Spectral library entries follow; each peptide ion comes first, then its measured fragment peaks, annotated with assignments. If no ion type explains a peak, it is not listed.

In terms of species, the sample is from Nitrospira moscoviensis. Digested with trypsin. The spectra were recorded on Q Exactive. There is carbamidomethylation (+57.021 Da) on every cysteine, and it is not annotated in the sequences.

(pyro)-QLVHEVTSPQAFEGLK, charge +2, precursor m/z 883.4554
130.085	22	y1-NH3
147.111	37	y1
226.116	15	internal-PQ
267.106	28	internal-HE
297.152	16	internal-PQA
317.217	32	y3
433.254	67	a4
446.257	26	y4
461.248	100	b4
562.295	29	a5
590.288	98	b5
593.325	32	y5
664.365	23	y6
689.357	37	b6
721.861	20	y13++
859.421	22	b8-H2O
877.439	19	b8
889.480	48	y8
976.502	29	y9
1077.545	75	y10
1176.619	38	y11
1305.658	27	y12
Confidence in the match: firm